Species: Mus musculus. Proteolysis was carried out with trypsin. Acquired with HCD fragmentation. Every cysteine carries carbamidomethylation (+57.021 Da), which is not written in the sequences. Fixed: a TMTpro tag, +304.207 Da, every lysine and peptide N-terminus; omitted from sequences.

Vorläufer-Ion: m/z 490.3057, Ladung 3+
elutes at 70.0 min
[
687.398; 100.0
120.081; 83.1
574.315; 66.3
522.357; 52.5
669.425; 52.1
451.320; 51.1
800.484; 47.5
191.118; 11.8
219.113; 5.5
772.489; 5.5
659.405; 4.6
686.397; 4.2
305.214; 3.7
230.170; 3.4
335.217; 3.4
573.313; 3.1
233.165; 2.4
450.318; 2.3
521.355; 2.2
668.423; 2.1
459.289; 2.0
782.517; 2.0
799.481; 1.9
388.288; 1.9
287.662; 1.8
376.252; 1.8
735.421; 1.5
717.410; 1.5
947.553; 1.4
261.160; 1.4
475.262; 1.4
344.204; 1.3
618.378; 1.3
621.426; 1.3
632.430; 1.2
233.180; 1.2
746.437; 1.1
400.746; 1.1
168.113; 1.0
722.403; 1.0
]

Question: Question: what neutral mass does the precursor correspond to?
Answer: Taking the proton mass 1.00728 off the m/z and then multiplying by 3 gives 1467.895 Da.

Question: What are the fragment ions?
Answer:
| m/z | ion |
|---|---|
| 687.398 | b4 |
| 120.081 | imm(F) |
| 574.315 | b3 |
| 522.357 | y2 |
| 669.425 | y3 |
| 451.320 | y1 |
| 800.484 | b5 |
| 191.118 | int(FA-CO) |
| 219.113 | int(FA) |
| 772.489 | a5 |
| 659.405 | a4 |
| 305.214 | whole tag |
| 335.217 | y3(2+) |
| 233.165 | int(IF-CO) |
| 459.289 | b2 |
| 782.517 | y4 |
| 947.553 | b6 |
| 261.160 | int(IF) |

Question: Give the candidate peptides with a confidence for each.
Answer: {"PGDLIFAK": 0.99}

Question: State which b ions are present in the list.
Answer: b2, b3, b4, b5 and b6.

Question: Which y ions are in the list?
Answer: y1, y2, y3 and y4.

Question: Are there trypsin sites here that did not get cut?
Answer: Count: 0.

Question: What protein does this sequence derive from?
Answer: PC4 and SFRS1-interacting protein (Psip1, Q99JF8), residues 7 to 14.